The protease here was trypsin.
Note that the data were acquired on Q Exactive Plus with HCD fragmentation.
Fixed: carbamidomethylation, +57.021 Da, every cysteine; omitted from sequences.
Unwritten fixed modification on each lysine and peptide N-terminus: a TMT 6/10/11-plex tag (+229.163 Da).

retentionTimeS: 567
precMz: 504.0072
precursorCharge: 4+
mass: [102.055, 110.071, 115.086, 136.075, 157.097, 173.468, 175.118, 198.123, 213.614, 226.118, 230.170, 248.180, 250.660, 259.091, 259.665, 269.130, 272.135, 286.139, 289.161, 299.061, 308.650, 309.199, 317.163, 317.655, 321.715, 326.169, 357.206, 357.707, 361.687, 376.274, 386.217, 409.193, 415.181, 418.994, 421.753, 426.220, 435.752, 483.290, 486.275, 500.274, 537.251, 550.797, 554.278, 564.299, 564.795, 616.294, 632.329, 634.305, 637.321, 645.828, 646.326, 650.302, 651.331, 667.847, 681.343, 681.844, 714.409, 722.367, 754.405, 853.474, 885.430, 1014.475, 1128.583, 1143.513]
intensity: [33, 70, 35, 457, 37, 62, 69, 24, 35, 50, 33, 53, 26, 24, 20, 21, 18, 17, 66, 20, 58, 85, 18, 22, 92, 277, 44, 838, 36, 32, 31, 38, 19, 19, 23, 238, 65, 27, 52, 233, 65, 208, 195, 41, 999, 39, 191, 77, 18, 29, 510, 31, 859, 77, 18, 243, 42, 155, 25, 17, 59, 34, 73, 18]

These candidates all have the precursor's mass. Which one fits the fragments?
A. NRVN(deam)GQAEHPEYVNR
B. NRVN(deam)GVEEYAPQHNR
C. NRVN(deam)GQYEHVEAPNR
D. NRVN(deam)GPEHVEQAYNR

Candidate B, NRVN(deam)GVEEYAPQHNR.

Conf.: very strong, 98%
Marked peaks: E immonium at 102.055, H immonium at 110.071, Y immonium at 136.075, int(GV) at 157.097, y1 at 175.118, int(PQ-CO) at 198.123, y3^2 at 213.614, int(PQ) at 226.118, whole tag at 230.170, b2^2 at 250.660, int(EE) at 259.091, y4-NH3^2 at 269.130, y2-NH3 at 272.135, int(GVE) at 286.139, y2 at 289.161, y5-NH3^2 at 317.655, y5^2 at 326.169, b4^2 at 357.707, y6^2 at 361.687, b5^2 at 386.217, y3-NH3 at 409.193, int(GVEE) at 415.181, y3 at 426.220, b6^2 at 435.752, b2-NH3 at 483.290, b7^2 at 500.274, y4-NH3 at 537.251, y4 at 554.278, b8^2 at 564.795, y5-NH3 at 634.305, b9-H2O^2 at 637.321, b9^2 at 646.326, y11^2 at 650.302, y5 at 651.331, b10^2 at 681.844, b4 at 714.409, y6 at 722.367, b5-NH3 at 754.405, b6-NH3 at 853.474, y7 at 885.430, y8 at 1014.475, b8 at 1128.583, y9 at 1143.513